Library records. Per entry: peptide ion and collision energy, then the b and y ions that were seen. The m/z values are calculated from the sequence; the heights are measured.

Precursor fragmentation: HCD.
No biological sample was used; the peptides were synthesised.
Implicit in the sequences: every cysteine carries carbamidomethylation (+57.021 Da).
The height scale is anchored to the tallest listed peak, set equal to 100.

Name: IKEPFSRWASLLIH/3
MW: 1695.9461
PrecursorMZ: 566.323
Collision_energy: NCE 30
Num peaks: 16
156.08 74 y1+
242.19 24 b2+
269.16 16 y2+
371.23 27 b3+
382.24 5 y3+
582.36 5 y5+
601.82 3 b10++
615.35 3 b5+
658.36 11 b11++
663.87 100 y11++
714.90 12 b12++
728.39 94 y12++
771.45 5 b13++
792.44 26 y13++
1315.72 3 b11+
1428.80 3 b12+

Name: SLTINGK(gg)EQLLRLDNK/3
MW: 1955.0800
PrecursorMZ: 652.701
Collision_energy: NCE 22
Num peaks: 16
147.11 5 y1+
201.12 26 b2+
261.16 20 y2+
302.17 15 b3+
415.26 3 b4+
529.30 2 b5+
564.82 3 y9++
586.32 42 b6+
685.89 2 y10++
714.40 21 y11++
734.42 3 b12++
771.42 68 y12++
827.97 38 y13++
828.46 26 b7+
848.47 22 b14++
878.49 100 y14++

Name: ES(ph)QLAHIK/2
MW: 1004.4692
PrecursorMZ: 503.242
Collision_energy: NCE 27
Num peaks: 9
147.11 56 y1+
260.20 47 y2+
297.05 5 b2+
355.22 4 y6++
397.26 50 y3+
468.29 100 y4+
581.38 59 y5+
709.44 10 y6+
859.37 3 b7+

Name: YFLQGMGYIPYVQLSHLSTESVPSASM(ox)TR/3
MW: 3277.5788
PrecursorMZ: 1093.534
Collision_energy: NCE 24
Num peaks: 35
175.12 1 y1+
311.14 28 b2+
423.20 1 y3+
424.22 11 b3+
510.23 1 y4+
552.28 9 b4+
609.30 5 b5+
740.34 10 b6+
759.86 2 y14++
765.36 32 y7+
797.37 4 b7+
803.38 1 y15++
859.92 3 y16++
864.42 3 y8+
923.95 5 y17++
951.46 4 y9+
960.43 8 b8+
973.49 4 y18++
1073.51 10 b9+
1080.50 2 y10+
1103.54 100 y20++
1160.09 33 y21++
1181.55 2 y11+
1241.62 18 y22++
1257.62 1 b22++
1268.58 6 y12+
1270.13 77 y23++
1335.65 16 y24++
1364.16 59 y25++
1381.66 2 y13+
1428.19 10 y26++
1428.70 13 b26++
1484.73 9 y27++
1518.72 2 y14+
1605.75 2 y15+

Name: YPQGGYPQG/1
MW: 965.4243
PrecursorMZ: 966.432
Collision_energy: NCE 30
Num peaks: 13
204.10 7 y2+
261.12 10 b2+
301.15 100 y3+
389.18 11 b3+
446.20 8 b4+
464.21 14 y4+
503.22 49 b5+
578.26 3 y6+
666.29 63 b6+
706.32 2 y7+
763.34 2 b7+
803.37 15 y8+
891.40 5 b8+

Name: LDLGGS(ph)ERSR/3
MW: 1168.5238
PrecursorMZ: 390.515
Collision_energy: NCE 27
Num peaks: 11
175.12 35 y1+
209.63 11 y3++
229.12 100 b2+
262.15 7 y2+
274.15 31 y4++
386.16 4 y6++
414.67 46 y7++
471.21 99 y8++
528.73 33 y9++
547.29 5 y4+
828.34 8 y7+

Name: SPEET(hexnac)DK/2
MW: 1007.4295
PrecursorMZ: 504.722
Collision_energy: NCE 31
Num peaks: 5
147.11 52 y1+
185.09 89 b2+
262.14 40 y2+
314.13 60 b3+
443.18 100 b4+

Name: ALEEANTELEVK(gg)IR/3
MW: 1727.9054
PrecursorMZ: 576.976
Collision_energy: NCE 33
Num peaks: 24
175.12 17 y1+
185.13 43 b2+
288.20 25 y2+
314.17 7 b3+
315.21 4 y4++
436.27 5 y6++
443.21 6 b4+
514.25 4 b5+
530.34 59 y3+
551.32 3 y8++
608.34 2 y9++
628.29 3 b6+
629.41 73 y4+
643.86 3 y10++
708.38 1 y11++
729.34 6 b7+
758.45 100 y5+
772.90 2 y12++
858.38 3 b8+
871.54 88 y6+
1000.58 35 y7+
1101.63 25 y8+
1215.67 13 y9+
1286.71 7 y10+

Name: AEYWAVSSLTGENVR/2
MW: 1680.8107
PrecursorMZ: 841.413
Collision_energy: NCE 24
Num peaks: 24
175.12 5 y1+
201.09 10 b2+
274.19 3 y2+
364.15 25 b3+
388.23 8 y3+
517.27 4 y4+
550.23 18 b4+
574.29 31 y5+
621.27 35 b5+
659.84 7 y12++
675.34 39 y6+
720.34 26 b6+
741.37 6 y13++
788.43 20 y7+
807.37 6 b7+
875.46 35 y8+
894.40 2 b8+
962.49 100 y9+
1007.48 2 b9+
1061.56 50 y10+
1108.53 3 b10+
1132.60 41 y11+
1318.68 10 y12+
1481.74 2 y13+

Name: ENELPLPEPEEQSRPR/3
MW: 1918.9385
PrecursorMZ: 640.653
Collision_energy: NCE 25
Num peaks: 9
244.09 3 b2+
373.14 9 b3+
486.22 3 b4+
499.75 1 y8++
612.80 15 y10++
669.34 2 y11++
717.87 100 y12++
774.41 8 y13++
838.93 6 y14++

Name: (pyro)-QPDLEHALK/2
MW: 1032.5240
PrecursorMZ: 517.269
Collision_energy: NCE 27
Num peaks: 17
147.11 90 y1+
209.09 44 b2+
260.20 42 y2+
324.12 66 b3+
331.23 45 y3+
355.71 26 y6++
413.23 33 y7++
437.20 22 b4+
461.75 6 y8++
468.29 84 y4+
566.25 15 b5+
597.34 92 y5+
703.30 43 b6+
710.42 24 y6+
774.34 69 b7+
825.45 36 y7+
887.43 100 b8+

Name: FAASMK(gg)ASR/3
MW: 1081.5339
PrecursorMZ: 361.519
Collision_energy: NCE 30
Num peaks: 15
175.12 26 y1+
219.11 41 b2+
262.15 32 y2+
288.17 6 y4++
290.15 7 b3+
333.19 100 y3+
353.69 13 y5++
377.18 6 b4+
397.20 10 y6++
432.72 2 y7++
508.22 1 b5+
575.33 46 y4+
706.37 23 y5+
793.40 29 y6+
864.44 3 y7+